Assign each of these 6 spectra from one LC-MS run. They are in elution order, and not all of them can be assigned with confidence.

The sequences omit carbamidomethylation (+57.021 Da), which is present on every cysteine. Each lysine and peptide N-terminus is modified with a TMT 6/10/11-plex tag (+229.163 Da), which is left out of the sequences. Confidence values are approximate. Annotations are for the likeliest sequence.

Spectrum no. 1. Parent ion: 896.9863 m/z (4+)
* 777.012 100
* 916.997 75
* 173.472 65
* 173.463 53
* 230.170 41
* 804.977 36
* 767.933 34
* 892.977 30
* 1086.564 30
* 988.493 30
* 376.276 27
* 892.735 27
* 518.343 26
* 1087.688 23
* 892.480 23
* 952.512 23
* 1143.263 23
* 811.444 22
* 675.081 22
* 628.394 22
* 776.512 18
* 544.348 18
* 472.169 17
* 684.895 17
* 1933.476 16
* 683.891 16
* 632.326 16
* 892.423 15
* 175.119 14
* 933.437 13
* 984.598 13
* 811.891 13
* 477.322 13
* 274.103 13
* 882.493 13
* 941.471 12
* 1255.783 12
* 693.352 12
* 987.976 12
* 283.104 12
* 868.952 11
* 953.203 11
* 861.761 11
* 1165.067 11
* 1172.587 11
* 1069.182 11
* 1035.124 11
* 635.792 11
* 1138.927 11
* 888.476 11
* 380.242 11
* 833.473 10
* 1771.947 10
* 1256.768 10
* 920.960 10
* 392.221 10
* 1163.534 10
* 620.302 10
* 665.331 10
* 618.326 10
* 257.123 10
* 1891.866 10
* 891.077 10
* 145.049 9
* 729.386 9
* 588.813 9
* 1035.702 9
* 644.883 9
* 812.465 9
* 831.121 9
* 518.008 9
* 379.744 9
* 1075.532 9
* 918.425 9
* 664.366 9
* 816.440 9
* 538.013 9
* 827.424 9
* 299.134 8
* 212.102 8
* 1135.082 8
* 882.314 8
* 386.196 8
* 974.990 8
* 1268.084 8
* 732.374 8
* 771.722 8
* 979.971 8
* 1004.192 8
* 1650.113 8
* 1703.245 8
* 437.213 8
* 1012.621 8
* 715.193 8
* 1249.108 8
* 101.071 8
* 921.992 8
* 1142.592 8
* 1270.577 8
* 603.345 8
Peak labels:
  376.276 y1 +K
  1087.688 y6
  544.348 y6^2
  1255.783 y8 +PA
  628.394 y8^2
  804.977 y11^2 +PQQ
  675.081 y13^3 +GK
  732.374 b5
  988.493 b15^2
  1165.067 b18^2 +PQQ
  979.971 b15-NH3^2
  892.480 p-NH3^4
  101.071 imm. Q
  230.170 intact tag
  892.735 p-NH3^4 iso1
Peptide candidates:
  SENATGEASNQQDGKPQQPAPAGEKK picked at isotope +1	0.90
Bond coverage: 6 of 25
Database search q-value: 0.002
Observed mass: 3583.916 Da (M+1 peak)
Order not fixed by the main ion series: S1-T5, G6-D13, G14-K15, P16-Q18, P19-A20, P21-K25

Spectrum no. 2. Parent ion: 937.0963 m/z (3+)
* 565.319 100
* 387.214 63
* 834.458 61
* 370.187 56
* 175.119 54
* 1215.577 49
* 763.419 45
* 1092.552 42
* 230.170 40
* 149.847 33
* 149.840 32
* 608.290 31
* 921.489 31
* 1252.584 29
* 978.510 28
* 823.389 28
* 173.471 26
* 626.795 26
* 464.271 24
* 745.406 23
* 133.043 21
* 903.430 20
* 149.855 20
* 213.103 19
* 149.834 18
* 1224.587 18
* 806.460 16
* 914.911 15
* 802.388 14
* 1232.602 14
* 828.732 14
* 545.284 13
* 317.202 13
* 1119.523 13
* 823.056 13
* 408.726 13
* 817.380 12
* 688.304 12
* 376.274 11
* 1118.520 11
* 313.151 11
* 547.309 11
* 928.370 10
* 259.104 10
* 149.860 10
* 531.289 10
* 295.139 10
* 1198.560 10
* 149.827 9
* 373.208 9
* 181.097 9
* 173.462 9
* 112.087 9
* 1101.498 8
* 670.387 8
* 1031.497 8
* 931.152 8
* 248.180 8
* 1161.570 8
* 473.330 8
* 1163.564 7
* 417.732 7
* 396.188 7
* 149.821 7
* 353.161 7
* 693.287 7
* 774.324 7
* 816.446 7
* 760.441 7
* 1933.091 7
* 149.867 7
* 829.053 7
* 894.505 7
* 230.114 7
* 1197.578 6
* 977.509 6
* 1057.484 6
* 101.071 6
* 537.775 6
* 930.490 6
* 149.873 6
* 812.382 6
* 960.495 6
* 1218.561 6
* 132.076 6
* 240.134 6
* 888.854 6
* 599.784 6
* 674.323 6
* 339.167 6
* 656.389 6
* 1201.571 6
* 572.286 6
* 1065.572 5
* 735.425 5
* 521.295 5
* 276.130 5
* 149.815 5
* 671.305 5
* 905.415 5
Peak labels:
  1031.497 y11
  1118.520 y12 +S
  1215.577 y13 +P
  1218.561 y25^2
  521.295 b3 +GSF
  1101.498 b9
  1198.560 b10 +P
  1197.578 y13-H2O
  230.170 intact tag
  1119.523 y12 iso1
Peptide candidates:
  GSFASSTM[+15.9949]SPTASHPSTPAGESGVAGW	0.40
  something else	0.60
Observed mass: 2808.267 Da

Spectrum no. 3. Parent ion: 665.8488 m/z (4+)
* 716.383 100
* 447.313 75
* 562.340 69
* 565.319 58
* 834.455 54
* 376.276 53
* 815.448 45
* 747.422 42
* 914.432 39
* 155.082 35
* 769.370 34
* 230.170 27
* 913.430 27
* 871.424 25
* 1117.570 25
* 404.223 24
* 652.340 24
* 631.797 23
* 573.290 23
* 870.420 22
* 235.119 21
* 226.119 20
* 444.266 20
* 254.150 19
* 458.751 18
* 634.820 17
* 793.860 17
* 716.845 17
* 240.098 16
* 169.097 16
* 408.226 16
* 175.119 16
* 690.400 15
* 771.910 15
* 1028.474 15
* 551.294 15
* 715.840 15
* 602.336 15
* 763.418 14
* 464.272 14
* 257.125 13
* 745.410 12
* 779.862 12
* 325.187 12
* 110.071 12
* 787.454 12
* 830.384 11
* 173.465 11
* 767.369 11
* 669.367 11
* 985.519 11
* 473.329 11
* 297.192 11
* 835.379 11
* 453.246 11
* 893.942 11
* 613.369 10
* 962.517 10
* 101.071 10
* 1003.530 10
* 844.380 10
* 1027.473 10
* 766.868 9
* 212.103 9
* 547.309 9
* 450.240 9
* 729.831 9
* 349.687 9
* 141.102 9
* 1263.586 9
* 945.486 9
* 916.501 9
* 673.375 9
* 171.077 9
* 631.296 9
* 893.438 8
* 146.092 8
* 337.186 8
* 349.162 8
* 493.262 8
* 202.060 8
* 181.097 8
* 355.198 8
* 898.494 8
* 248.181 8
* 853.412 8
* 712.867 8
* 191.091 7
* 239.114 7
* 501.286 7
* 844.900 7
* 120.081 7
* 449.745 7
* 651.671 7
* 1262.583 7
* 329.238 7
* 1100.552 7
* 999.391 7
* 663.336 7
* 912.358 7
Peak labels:
  376.276 y1 +K
  447.313 y2 +A
  562.340 y3 +D
  690.400 y4 +Q
  747.422 y5 +G
  834.455 y6 +S
  962.517 y7 +Q
  771.910 y13^2
  329.238 b1 +V
  444.266 b2 +N[+0.9840]
  501.286 b3 +G
  602.336 b4 +T
  716.383 b5 +N
  815.448 b6 +V
  916.501 b7 +T
  1003.530 b8 +S
  1117.570 b9 +N
  673.375 y4-NH3
  337.186 y4-NH3^2
  945.486 y7-NH3
  898.494 b7-H2O
  985.519 b8-H2O
  1100.552 b9-NH3
  787.454 a6
  226.119 PAG internal
  325.187 PAGV internal
  453.246 PAGVQ internal
  101.071 imm. Q
  230.170 intact tag
Peptide candidates:
  VN[+0.9840]GTNVTSNPAGVQQQSGQDAK picked at isotope +1	0.90
Bond coverage: 16 of 21
Observed mass: 2659.366 Da (M+1 peak)
Order not fixed by the main ion series: P10-Q15

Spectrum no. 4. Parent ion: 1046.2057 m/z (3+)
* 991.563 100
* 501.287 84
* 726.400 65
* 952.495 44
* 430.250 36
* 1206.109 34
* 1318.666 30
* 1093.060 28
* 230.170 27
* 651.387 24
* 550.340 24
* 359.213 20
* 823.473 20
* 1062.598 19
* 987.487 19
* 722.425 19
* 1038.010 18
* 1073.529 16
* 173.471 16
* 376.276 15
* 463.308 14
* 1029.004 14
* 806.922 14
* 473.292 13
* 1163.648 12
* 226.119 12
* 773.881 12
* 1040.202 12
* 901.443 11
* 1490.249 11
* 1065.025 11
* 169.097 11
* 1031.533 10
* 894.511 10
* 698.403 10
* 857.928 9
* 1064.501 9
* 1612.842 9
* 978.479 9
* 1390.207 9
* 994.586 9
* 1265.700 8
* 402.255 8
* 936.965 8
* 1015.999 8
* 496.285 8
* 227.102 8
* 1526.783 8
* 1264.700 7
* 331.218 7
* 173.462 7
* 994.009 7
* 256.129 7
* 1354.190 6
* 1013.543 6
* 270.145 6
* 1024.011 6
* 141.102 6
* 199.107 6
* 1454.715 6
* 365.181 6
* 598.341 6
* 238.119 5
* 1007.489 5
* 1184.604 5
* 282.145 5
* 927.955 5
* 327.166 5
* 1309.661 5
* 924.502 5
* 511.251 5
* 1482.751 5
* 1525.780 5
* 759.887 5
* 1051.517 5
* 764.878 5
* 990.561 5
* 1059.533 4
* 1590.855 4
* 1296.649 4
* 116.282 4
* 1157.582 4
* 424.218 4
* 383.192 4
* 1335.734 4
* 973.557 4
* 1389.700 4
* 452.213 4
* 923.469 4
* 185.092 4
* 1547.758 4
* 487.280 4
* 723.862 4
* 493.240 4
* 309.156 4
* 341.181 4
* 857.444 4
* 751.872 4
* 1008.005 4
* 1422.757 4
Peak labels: no assignments
Peptide candidates: no peptide assigned
Observed mass: 3135.595 Da

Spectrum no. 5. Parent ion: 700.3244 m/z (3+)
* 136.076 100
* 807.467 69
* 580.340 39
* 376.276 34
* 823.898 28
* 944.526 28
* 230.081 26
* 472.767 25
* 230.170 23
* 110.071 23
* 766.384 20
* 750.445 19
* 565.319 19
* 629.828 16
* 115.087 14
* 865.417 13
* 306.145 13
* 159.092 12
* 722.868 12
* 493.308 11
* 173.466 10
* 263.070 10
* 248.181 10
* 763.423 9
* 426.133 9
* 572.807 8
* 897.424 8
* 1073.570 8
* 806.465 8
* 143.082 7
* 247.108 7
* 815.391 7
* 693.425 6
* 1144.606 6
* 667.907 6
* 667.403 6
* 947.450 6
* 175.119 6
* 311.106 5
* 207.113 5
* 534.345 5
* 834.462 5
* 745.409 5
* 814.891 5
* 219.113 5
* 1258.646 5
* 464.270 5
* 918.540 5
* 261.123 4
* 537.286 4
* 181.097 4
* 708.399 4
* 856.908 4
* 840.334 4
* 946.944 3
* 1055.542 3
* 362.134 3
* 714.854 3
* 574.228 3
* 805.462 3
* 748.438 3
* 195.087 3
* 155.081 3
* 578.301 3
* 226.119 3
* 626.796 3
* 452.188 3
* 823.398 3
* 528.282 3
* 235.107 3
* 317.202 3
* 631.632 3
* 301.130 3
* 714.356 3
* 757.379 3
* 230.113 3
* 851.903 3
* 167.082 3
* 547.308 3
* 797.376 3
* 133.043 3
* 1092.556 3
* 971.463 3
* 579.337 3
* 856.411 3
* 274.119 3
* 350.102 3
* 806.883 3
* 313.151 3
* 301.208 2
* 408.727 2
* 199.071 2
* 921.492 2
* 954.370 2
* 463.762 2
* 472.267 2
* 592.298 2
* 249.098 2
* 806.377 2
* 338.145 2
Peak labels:
  317.202 b1 +S
  464.270 b2 +F
  565.319 b3 +T
  763.423 b5 +PT
  834.462 b6 +A
  921.492 b7 +S
  1092.556 b9 +GN
  547.308 b3-H2O
  745.409 b5-H2O
  806.465 a6
  133.043 imm. C(cam)
  230.170 intact tag
Peptide candidates:
  SFTPTASGNCPSQTQEAS	0.80
  something else	0.20
Observed mass: 2097.951 Da

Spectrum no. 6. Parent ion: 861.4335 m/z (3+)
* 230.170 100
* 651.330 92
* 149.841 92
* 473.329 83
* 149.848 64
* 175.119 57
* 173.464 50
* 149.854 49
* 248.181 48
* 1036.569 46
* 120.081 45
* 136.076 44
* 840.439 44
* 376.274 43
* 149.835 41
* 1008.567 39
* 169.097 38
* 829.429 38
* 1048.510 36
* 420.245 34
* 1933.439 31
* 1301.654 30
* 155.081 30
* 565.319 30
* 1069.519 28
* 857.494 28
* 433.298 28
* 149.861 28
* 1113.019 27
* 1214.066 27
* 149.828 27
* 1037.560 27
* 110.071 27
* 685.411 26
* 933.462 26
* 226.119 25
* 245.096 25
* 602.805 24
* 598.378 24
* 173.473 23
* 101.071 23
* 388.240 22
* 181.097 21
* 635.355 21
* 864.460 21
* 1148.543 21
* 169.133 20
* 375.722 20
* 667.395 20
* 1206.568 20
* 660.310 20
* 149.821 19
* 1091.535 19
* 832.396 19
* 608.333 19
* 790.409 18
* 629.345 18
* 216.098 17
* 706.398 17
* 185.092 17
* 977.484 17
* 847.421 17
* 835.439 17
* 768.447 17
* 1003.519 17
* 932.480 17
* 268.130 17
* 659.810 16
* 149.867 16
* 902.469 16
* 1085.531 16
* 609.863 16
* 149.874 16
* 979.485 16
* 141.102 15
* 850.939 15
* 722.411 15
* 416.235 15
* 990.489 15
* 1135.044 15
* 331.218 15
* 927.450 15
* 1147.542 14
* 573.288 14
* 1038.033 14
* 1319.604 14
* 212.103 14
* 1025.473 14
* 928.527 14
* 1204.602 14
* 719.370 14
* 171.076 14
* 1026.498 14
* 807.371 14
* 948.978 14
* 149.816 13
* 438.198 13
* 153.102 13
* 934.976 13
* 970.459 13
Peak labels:
  376.274 y1 +K
  433.298 y2 +G
  635.355 y4 +SD
  706.398 y5 +A
  864.460 y7 +SA
  979.485 y8 +D
  1204.602 y11 +PAG
  602.805 y11^2
  1301.654 y12 +P
  651.330 y12^2
  331.218 b1 +T
  629.345 b4 +PNS
  840.439 b7 +PGG
  1036.569 b9 +PV
  1008.567 a9
  230.170 intact tag
Peptide candidates:
  TPNSPGGPVPM[+15.9949]PPAGDSAASDGK picked at isotope +1	0.99
Bond coverage: 12 of 22
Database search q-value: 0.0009
Observed mass: 2581.279 Da (M+1 peak)
Order not fixed by the main ion series: P2-S4, P5-G7, P8-V9, P10-M11, P13-G15, S17-A18, S20-D21

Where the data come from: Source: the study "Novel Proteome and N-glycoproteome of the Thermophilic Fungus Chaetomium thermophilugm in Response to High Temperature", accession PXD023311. Species sampled: Thermochaetoides thermophila. The sample: strain: CGMCC 3.17990; material: mycelium; medium: CCM medium; time: 3 days growth; temperature: 30, 50 and 55 °C mixed in one TMT set; fraction: 4. Protease used: trypsin. Spectra from Q Exactive Plus, fragmentation method HCD.